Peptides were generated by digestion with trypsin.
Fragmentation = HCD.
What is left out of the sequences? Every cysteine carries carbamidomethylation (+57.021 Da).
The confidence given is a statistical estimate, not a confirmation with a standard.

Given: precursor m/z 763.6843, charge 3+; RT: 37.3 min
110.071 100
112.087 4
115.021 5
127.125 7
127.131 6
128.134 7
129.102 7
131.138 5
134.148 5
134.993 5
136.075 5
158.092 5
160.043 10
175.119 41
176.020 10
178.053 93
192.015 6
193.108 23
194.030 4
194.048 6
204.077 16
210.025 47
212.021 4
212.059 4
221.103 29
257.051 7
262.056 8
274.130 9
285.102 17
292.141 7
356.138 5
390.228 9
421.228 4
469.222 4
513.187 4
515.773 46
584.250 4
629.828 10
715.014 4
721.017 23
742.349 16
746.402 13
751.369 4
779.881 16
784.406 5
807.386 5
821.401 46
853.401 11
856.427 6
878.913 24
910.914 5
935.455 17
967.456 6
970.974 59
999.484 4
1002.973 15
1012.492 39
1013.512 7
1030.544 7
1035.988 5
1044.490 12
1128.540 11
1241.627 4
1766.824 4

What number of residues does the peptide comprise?
Length: 19 residues.

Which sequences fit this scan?
1. HM(ox)ALDM(ox)GNEIDTQNRQIDR	almost certain

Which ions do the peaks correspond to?
* 110.071 = Imm-H
* 112.087 = Imm-R-17
* 158.092 = y(1)-17
* 175.119 = y(1)
* 221.103 = b(2)-64
* 285.102 = b(2)
* 292.141 = b(3)-64
* 356.138 = b(3)
* 469.222 = b(4)
* 515.773 = y(8)(2+)
* 584.250 = b(5)
* 629.828 = y(10)(2+)
* 742.349 = parent-64(3+)
* 751.369 = y(12)(2+)
* 779.881 = y(13)(2+)
* 784.406 = y(6)-17
* 821.401 = y(14)-64(2+)
* 853.401 = y(14)(2+)
* 878.913 = y(15)-64(2+)
* 910.914 = y(15)(2+)
* 935.455 = y(16)-64(2+)
* 967.456 = y(16)(2+)
* 970.974 = y(17)-64(2+)
* 1002.973 = y(17)(2+)
* 1013.512 = y(8)-17
* 1030.544 = y(8)
* 1128.540 = y(9)-17
* 1241.627 = y(10)-17